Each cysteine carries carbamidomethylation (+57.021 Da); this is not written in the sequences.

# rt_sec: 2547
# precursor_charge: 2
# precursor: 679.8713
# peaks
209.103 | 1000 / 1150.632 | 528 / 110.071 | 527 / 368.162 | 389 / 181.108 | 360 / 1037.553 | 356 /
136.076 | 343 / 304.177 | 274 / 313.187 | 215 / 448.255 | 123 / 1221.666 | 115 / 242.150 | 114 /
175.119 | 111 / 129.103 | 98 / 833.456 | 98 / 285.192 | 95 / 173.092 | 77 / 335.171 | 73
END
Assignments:
m/z 209.10: b2
m/z 1150.63: y11
m/z 110.07: immonium H
m/z 181.11: a2
m/z 1037.55: y10
m/z 304.18: b3-H2O
m/z 1221.67: y12
m/z 242.15: internal ALG
m/z 175.12: y1
m/z 833.46: y8
Leading candidate: HALGFFAGGNVIR, good
Molecular formula: C63H95N19O15
Monoisotopic mass: 1357.7255 Da
Error: +1.9 ppm
Share of listed intensity explained: 71%
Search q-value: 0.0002
Taxon: Caulobacter vibrioides
Measured neutral mass: 1357.728 Da
Order taken from the database: G4-F5, F6-I12

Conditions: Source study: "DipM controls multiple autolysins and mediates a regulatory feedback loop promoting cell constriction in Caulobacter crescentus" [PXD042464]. Sample species: Caulobacter vibrioides. The sample: strain: NA1000 derivative; material: cells; extract: anti-FLAG co-immunoprecipitation after formaldehyde crosslinking. Protease for the digest: trypsin. Fragment spectra were generated by HCD and measured on Q Exactive Plus.